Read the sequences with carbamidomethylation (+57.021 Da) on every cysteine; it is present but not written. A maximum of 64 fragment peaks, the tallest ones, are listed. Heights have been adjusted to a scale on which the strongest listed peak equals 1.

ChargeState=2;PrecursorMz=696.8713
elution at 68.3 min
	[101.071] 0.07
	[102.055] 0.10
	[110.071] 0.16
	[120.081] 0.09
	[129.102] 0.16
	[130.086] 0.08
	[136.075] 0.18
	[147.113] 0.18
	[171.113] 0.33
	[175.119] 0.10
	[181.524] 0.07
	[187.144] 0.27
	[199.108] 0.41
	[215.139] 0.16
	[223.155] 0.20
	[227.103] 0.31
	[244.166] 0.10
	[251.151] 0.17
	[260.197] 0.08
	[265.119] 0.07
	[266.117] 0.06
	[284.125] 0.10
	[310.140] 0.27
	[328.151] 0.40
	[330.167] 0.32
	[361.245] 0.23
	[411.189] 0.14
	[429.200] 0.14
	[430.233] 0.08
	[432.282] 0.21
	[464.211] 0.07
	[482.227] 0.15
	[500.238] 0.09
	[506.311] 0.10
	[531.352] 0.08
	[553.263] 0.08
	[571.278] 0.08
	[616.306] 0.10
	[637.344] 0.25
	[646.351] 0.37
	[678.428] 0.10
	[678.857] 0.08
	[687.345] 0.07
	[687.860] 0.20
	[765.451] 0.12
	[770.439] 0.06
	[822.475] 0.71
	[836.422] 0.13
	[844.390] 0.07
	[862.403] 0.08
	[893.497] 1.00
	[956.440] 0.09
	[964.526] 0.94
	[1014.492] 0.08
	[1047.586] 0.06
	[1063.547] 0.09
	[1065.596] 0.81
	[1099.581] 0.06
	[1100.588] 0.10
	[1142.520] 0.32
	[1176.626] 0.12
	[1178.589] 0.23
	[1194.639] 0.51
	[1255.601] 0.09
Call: TPETAAGSFVATLK
ID confidence: 99%
Modified residues: none; Molecular formula: C62H101N15O21; Theoretical neutral mass: 1391.7296 Da; Error: -1.1 ppm; Intensity explained: 59%; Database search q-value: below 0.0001; Protein match: Transporter, major facilitator family protein (TGME49_320020, A0A125YJT1); Protein's organism: Toxoplasma gondii; Precursor neutral mass: 1391.728 Da
Labelled peaks: 102.055 imm. E | 120.081 imm. F | 129.102 y1-H2O | 130.086 y1-NH3 | 147.113 y1 | 171.113 a2 | 187.144 int. TL-CO | 199.108 b2 | 215.139 int. TL | 227.103 int. PE | 260.197 y2 | 310.140 b3-H2O | 328.151 b3 | 361.245 y3 | 411.189 b4-H2O | 429.200 b4 | 432.282 y4 | 482.227 b5-H2O | 500.238 b5 | 531.352 y5 | 553.263 b6-H2O | 571.278 b6 | 637.344 y13-H2O++ | 646.351 y13++ | 678.428 y6 | 687.860 p-H2O++ | 765.451 y7 | 822.475 y8 | 844.390 b9-H2O | 862.403 b9 | 1014.492 b11-H2O | 1047.586 y11-H2O | 1065.596 y11 | 1176.626 y12-H2O | 1194.639 y12

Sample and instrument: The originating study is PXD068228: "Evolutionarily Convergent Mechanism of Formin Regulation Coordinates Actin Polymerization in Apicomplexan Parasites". The origin of the sample is Toxoplasma gondii ME49. The sample: strain: ME49; extract: in-gel tryptic digest. Digestion was done with trypsin. Measurements were performed with Orbitrap Eclipse as the instrument.